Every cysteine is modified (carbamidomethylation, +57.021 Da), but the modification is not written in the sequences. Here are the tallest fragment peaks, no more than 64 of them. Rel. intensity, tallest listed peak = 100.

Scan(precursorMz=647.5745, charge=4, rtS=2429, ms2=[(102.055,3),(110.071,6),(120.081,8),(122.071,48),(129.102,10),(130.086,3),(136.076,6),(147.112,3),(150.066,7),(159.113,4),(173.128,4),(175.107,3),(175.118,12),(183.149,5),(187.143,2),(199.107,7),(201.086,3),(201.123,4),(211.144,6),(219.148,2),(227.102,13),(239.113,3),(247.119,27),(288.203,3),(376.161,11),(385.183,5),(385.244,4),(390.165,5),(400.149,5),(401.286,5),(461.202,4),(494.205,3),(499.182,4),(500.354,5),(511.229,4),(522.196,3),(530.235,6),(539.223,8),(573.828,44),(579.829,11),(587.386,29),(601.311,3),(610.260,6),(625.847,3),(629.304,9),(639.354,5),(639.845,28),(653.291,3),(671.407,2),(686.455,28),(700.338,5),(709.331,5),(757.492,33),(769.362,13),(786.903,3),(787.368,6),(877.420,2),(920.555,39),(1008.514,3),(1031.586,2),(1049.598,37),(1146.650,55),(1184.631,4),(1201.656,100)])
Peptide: HTFSGVASVESSSGEAFHVGKTPIVG
Match probability: 90%
PTMs: none | Calculated monoisotopic mass: 2586.2714 Da | Precursor mass error: -1.0 ppm | Share of listed intensity explained: 11% | Source protein: Alpha-2-HS-glycoprotein (AHSG, P12763) | Location: 313-338 | Organism: Bos taurus | Measured neutral mass: 2586.269 Da
Interpreted peaks: 102.055 -> imm(E); 110.071 -> imm(H); 120.081 -> imm(F); 175.107 -> y2; 239.113 -> b2; 385.183 -> b8-H2O^2+; 385.244 -> y4; 530.235 -> b5; 601.311 -> a6; 629.304 -> b6; 671.407 -> y7; 700.338 -> b7; 769.362 -> b8-H2O; 786.903 -> y16^2+; 787.368 -> b8

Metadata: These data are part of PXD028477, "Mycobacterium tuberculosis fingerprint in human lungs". The study's record names Homo sapiens and Mycobacterium tuberculosis H37Rv. Proteolysis: trypsin. Spectrometer: Q Exactive HF-X.